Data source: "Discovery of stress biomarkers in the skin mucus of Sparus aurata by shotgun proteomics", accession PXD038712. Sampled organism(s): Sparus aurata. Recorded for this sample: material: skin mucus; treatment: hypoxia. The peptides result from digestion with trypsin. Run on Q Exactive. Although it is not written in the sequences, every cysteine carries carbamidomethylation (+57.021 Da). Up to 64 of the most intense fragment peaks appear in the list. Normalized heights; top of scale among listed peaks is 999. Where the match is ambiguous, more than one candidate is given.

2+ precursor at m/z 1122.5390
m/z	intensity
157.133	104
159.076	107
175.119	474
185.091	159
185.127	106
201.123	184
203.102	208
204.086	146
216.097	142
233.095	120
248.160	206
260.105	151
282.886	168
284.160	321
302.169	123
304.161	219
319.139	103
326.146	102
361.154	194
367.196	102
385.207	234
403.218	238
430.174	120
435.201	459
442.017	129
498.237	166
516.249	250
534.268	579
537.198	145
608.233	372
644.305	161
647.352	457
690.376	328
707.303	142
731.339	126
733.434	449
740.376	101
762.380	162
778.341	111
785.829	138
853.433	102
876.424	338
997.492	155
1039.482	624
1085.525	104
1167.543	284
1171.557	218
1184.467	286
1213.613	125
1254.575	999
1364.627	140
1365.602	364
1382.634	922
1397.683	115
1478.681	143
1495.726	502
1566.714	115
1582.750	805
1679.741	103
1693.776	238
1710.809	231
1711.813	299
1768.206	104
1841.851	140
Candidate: TTVTMQSIQSQYNDIVMER, probability 99%
Molecular formula: C93H154N26O34S2
Error: +3.2 ppm
Intensity explained: 66%
Cleavages seen: 16 of 18
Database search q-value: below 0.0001
Protein: Desmoplakin b (LOC115591463, A0A671W225)
Protein positions: 1290-1308
Protein's organism: Sparus aurata
Observed mass: 2243.063 Da
Interpreted peaks:
* 1254.575 = y10
* 1382.634 = y11
* 1582.750 = y13
* 1039.482 = y8
* 1495.726 = y12
* 175.119 = y1
* 435.201 = y3
* 647.352 = y5
* 1365.602 = y11-NH3
* 876.424 = y7
* 284.160 = b3-H2O
* 1711.813 = b15 isotope
* 1167.543 = y9
* 516.249 = b5-H2O
* 403.218 = b4
* 1693.776 = b15-NH3
* 385.207 = b4-H2O
* 1710.809 = b15
* 304.161 = y2
* 203.102 = b2
* 361.154 = internal TMQ
* 201.123 = internal TV
* 762.380 = y6
* 644.305 = b6-H2O
* 185.091 = b2-H2O
* 260.105 = internal MQ
* 1478.681 = y12-NH3
* 216.097 = internal QS
* 1364.627 = y11-H2O
* 1841.851 = y15
* 731.339 = b7-H2O
* 302.169 = b3
* 233.095 = internal TM